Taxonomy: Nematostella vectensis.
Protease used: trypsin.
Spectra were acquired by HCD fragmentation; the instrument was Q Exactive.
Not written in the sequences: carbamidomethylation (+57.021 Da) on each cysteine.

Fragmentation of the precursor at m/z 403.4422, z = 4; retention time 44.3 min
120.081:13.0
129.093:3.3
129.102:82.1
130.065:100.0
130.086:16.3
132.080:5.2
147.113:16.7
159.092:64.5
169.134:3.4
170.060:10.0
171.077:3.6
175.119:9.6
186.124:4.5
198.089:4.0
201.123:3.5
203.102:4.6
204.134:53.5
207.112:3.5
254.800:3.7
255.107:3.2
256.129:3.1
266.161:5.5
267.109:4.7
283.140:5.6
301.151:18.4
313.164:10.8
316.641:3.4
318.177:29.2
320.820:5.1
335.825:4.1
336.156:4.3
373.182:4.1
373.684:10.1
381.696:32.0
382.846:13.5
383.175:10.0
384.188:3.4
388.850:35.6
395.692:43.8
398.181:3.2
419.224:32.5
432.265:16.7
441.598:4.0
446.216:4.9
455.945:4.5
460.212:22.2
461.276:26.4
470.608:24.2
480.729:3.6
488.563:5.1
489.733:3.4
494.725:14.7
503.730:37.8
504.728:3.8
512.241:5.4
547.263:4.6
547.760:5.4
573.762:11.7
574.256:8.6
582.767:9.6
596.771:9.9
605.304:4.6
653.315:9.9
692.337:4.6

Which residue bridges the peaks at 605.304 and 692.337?
Difference 87.033, in line with serine (S) (residue mass 87.032).

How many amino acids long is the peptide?
Peptide length = 13 residues.

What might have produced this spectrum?
HKCNIHESWTNGK
Probability correct: 99%

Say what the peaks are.
129.10 [y1-H2O]; 159.09 [immonium W]; 204.13 [y2]; 395.69 [b6²⁺]; 503.73 [b8²⁺]; 419.22 [y4]; 318.18 [y3]; 460.21 [b7²⁺]; 301.15 [y3-NH3]; 147.11 [y1]; 130.09 [y1-NH3]; 494.73 [b8-H2O²⁺]; 653.32 [b5]; 596.77 [b9²⁺]; 266.16 [b2]; 267.11 [HE internal]; 605.30 [y5]; 692.34 [y6]; 186.12 [y2-H2O]; 336.16 [b8³⁺]; 398.18 [b9³⁺]

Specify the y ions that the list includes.
y1, y2, y3, y4, y5 and y6.

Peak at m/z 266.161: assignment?
Ion b2 is the peak at m/z 266.161: the first 2 residues (HK), charge 1+.

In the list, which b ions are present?
b2, b5, b6, b7, b8 and b9.

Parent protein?
Alpha actinin (NEMVEDRAFT_v1g206855, A7S4X0), residues 397 to 409 (other genes whose proteins hold it: 1).